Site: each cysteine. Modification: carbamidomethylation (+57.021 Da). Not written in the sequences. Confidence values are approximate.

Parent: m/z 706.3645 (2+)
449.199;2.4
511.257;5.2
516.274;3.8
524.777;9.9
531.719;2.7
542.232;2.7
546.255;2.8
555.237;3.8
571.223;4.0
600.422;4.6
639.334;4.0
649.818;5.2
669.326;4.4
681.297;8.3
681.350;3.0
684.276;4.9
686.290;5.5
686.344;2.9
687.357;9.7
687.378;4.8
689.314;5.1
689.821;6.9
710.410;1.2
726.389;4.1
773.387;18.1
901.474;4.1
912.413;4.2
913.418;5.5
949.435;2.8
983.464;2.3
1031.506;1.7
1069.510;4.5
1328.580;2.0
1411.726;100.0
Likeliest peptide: ISYFKSPDEIGR (0.90)
Mods: none
Precursor error: +0.1 ppm
Bond coverage: 5 of 11
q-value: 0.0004
Source protein: Calcineurin-like phosphoesterase (SAMN05444388_102505, A0A1M5JGP1)
Organism: Flavobacterium johnsoniae
Observed mass: 1410.714 Da
Peak identities: y6 686.344, y7 773.387, y8 901.474, y9++ 524.777, y11++ 649.818, b4 511.257, b6 726.389, y6-NH3 669.326, y9-NH3 1031.506, p 1411.726

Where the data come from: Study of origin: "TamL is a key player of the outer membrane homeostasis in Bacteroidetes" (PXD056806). Organism of origin: Flavobacterium johnsoniae. Digest: trypsin. Analysis was carried out on timsTOF Pro.